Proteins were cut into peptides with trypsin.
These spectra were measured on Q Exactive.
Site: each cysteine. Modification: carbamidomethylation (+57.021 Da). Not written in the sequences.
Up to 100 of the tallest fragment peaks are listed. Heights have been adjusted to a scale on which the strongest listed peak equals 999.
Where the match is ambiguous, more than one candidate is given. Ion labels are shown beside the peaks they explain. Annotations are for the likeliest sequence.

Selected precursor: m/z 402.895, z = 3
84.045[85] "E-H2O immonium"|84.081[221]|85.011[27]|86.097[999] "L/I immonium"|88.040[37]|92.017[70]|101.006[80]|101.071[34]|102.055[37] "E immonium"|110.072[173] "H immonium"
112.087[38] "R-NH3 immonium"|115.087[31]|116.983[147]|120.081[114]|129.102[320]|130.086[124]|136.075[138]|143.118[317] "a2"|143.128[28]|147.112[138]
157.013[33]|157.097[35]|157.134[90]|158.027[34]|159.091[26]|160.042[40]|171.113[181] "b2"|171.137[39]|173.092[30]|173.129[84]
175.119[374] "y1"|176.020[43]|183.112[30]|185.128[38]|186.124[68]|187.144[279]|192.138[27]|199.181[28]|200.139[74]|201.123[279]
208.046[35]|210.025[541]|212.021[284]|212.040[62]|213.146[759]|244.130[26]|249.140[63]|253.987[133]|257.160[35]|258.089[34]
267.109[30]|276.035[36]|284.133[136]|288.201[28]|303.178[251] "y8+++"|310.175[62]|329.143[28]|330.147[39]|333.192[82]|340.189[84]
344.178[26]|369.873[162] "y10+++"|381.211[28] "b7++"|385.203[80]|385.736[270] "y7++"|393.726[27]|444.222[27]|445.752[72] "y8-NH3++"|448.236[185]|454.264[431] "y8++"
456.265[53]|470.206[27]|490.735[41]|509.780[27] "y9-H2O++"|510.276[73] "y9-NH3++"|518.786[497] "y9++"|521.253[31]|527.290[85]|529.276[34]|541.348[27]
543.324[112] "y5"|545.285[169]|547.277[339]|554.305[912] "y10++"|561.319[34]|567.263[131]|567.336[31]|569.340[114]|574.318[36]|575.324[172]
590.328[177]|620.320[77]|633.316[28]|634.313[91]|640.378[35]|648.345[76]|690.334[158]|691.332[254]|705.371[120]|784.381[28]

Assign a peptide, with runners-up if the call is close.
  VAEHARPTIGR (high, 99%)